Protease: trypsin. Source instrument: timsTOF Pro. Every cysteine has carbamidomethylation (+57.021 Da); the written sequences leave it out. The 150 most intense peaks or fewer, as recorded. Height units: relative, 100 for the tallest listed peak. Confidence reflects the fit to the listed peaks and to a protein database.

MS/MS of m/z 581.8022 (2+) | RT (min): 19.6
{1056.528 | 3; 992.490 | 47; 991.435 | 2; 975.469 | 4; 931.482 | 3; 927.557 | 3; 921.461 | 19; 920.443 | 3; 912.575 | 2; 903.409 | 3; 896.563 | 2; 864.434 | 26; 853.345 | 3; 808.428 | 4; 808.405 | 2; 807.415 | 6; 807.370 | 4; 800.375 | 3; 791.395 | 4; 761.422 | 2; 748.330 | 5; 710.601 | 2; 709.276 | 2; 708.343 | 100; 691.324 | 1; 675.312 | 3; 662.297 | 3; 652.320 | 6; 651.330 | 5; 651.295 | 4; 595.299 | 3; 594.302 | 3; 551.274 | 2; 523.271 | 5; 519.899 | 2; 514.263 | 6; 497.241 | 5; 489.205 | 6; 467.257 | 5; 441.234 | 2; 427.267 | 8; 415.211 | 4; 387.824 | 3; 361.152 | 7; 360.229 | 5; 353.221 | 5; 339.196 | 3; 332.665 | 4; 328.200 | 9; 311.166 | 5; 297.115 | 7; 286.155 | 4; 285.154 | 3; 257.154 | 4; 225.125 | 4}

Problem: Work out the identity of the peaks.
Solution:
* 523.27 = y4+
* 594.30 = y5+ +A
* 651.33 = y6+ +G
* 708.34 = y7+ +G
* 807.42 = y8+ +V
* 864.43 = y9+ +G
* 921.46 = y10+ +G
* 992.49 = y11+ +A
* 691.32 = y7-NH3+
* 975.47 = y11-NH3+

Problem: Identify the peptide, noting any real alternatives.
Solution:
#1 AVAGGVGGANYAR [99%]

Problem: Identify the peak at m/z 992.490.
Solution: You are looking at y11+ at m/z 992.490, which corresponds to the last 11 residues (AGGVGGANYAR), charge 1+.

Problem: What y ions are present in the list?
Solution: y4, y5, y6, y7, y8, y9, y10 and y11.

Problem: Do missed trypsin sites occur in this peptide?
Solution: No missed sites.